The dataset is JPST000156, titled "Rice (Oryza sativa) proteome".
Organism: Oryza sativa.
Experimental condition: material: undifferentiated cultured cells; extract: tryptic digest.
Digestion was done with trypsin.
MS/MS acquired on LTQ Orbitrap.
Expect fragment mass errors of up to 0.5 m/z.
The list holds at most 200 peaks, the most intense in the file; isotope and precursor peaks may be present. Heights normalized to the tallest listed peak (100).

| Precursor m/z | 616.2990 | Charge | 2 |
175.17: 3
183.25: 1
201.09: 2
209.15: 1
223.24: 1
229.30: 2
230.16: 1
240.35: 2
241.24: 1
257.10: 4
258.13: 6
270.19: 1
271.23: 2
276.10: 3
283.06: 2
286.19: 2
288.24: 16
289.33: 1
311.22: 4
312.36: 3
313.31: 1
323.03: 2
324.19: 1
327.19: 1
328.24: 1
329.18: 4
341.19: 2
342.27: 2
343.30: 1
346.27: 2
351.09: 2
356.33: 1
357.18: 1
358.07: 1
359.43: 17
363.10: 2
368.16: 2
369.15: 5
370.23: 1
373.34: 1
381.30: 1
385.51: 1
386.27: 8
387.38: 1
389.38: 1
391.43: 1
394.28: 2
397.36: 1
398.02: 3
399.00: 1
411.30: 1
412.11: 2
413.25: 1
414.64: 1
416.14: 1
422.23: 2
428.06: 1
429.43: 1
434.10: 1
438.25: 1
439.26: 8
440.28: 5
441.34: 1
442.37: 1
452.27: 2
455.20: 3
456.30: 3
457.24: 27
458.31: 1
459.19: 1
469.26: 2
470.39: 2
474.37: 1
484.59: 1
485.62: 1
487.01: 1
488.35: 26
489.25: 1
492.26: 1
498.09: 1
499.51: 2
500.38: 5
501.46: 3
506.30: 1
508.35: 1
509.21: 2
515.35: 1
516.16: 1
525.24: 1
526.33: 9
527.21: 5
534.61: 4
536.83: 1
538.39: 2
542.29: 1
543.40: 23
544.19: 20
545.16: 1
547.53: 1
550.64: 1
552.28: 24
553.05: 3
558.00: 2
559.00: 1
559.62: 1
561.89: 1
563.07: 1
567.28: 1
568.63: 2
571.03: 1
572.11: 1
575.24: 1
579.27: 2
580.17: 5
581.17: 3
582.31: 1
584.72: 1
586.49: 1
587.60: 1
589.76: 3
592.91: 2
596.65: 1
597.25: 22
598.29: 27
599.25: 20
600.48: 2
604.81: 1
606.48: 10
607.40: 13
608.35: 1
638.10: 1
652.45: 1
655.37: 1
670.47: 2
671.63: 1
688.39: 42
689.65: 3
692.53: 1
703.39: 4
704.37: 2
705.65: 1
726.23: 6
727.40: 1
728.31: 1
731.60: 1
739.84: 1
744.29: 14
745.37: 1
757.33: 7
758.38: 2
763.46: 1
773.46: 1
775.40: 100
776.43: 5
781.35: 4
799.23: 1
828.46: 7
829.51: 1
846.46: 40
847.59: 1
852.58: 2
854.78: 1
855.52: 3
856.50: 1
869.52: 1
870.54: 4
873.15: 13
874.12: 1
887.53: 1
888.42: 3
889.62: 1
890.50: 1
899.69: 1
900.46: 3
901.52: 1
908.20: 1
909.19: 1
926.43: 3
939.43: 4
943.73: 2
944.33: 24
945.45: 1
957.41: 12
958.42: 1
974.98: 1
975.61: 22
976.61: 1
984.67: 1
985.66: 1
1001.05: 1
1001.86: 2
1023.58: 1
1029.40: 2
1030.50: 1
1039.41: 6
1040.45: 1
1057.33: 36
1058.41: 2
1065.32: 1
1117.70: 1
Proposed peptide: GAQEASAEEALR
Posterior probability: 0.99
Close rivals: none
Elemental formula: C49H82N16O21
Monoisotopic mass: 1230.5840 Da
Error: -0.5 ppm
Share of listed intensity explained: 67%
Backbone bonds with an ion: 9 of 11
Fragment matches:
175.17,y1
257.10,b3
288.24,y2
341.19,y3-H2O
342.27,y3-NH3
359.43,y3
369.15,b4-NH3
370.23,b4-NH3 isotope
386.27,b4
387.38,b4 isotope
439.26,b5-H2O
457.24,b5
458.31,b5 isotope
470.39,y4-H2O
488.35,y4
489.25,y4 isotope
526.33,b6-H2O
543.40,y10-H2O^2
552.28,y10^2
597.25,b7-H2O
598.29,b7-NH3
607.40,precursor-H2O^2
688.39,y6
744.29,b8
745.37,b8 isotope
757.33,y7-H2O
758.38,y7-H2O isotope
775.40,y7
776.43,y7 isotope
828.46,y8-H2O
829.51,y8-H2O isotope
846.46,y8
847.59,y8 isotope
873.15,b9
874.12,b9 isotope
926.43,b10-H2O
944.33,b10
945.45,b10 isotope
957.41,y9-H2O
958.42,y9-H2O isotope
975.61,y9
976.61,y9 isotope
1039.41,b11-H2O
1040.45,b11-H2O isotope
1057.33,b11
1058.41,b11 isotope